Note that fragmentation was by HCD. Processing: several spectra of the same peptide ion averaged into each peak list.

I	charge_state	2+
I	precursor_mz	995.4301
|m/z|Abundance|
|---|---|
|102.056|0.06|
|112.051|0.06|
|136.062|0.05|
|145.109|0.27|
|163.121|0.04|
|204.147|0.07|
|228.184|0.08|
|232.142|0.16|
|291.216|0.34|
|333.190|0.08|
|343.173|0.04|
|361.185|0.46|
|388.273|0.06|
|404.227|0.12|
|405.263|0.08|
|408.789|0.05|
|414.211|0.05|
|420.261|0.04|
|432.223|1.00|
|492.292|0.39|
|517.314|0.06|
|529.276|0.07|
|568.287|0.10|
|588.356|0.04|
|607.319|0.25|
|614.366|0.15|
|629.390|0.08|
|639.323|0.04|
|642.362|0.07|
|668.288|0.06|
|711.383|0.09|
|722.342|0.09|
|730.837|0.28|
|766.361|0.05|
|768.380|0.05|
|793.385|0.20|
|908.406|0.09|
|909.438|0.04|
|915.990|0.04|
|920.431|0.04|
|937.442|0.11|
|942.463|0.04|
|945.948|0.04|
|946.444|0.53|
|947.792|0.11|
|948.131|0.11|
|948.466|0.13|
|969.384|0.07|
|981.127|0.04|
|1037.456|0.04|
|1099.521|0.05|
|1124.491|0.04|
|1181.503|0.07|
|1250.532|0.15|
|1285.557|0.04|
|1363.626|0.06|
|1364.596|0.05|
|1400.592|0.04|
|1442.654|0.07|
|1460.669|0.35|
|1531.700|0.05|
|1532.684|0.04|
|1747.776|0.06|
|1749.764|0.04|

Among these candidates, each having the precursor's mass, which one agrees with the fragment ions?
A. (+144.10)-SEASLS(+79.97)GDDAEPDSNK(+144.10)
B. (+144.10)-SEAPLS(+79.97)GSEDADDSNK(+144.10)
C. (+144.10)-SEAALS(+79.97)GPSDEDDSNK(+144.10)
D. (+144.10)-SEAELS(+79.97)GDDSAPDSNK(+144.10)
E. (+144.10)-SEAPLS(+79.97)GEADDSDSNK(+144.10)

Choice B ((+144.10)-SEAPLS(+79.97)GSEDADDSNK(+144.10)). Matched b and y fragment ions: 7 for A, 15 for B, 9 for C, 7 for D and 11 for E.

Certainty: 0.99
Explained peaks: b3 at 432.223 | precursor-H3PO4^2 at 946.444 | b2 at 361.185 | y3 at 492.292 | y13-H3PO4 at 1460.669 | y1 at 291.216 | y13-H3PO4^2 at 730.837 | cleaved tag at 145.109 | y4 at 607.319 | y6 at 793.385 | b1 at 232.142 | a5 at 614.366 | a3 at 404.227 | y5 at 722.342 | b6-H3PO4 at 711.383 | y7 at 908.406 | a2 at 333.190 | y2 at 405.263 | b5 at 642.362 | y10 at 1181.503 | b4 at 529.276 | a1 at 204.147 | y12-H3PO4 at 1363.626 | imm. E at 102.056 | b3-H2O at 414.211 | y14-H3PO4^2 at 766.361 | y14-H3PO4 at 1531.700 | y8 at 1037.456 | b13-H3PO4 at 1400.592 | y9 at 1124.491 | b2-H2O at 343.173 | y14-H3PO4 isotope at 1532.684